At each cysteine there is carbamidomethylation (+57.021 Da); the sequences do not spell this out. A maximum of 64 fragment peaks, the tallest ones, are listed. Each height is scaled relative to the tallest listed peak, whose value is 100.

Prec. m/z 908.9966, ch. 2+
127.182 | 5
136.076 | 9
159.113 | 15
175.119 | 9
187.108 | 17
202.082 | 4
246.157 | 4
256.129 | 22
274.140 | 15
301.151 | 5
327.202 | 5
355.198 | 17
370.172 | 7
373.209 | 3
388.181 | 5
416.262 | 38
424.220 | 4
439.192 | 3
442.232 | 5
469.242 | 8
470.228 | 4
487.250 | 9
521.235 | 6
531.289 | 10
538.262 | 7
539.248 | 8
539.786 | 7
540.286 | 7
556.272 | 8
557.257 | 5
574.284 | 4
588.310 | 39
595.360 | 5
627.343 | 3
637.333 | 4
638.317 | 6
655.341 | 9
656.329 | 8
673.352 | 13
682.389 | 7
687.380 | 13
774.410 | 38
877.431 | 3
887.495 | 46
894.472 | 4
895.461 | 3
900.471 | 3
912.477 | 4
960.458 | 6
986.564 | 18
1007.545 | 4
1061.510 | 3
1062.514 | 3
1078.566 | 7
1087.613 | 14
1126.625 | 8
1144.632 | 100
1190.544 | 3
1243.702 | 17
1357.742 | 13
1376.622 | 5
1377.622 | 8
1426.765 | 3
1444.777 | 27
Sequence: SVSVSNVGSVLTVGDGIAR (55%); alternatively SVSVSNVGSLVTVGDGIAR (45%)
These differ by one swap of neighbours.
Observed mass: 1815.979 Da
Labelled peaks for the first candidate: [(159.113, "a2"), (175.119, "y1"), (187.108, "b2"), (202.082, "SN internal"), (246.157, "y2"), (256.129, "b3-H2O"), (274.140, "b3"), (301.151, "VSN internal"), (355.198, "b4-H2O"), (373.209, "b4"), (388.181, "SVSN internal"), (416.262, "y4"), (442.232, "b5-H2O"), (531.289, "y5"), (556.272, "b6-H2O"), (557.257, "b6-NH3"), (574.284, "b6"), (588.310, "y6"), (655.341, "b7-H2O"), (656.329, "b7-NH3"), (673.352, "b7"), (687.380, "y7"), (900.471, "parent-NH3++"), (1087.613, "y11"), (1126.625, "y12-H2O"), (1144.632, "y12"), (1243.702, "y13"), (1357.742, "y14"), (1426.765, "y15-H2O"), (1444.777, "y15")]

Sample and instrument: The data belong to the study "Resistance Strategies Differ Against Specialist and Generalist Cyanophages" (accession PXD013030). Recorded for this sample: organism: Synechococcus; treatment: cyanophage infection. Protein digestion was performed with trypsin. The instrument was Q Exactive, and the fragmentation method was HCD.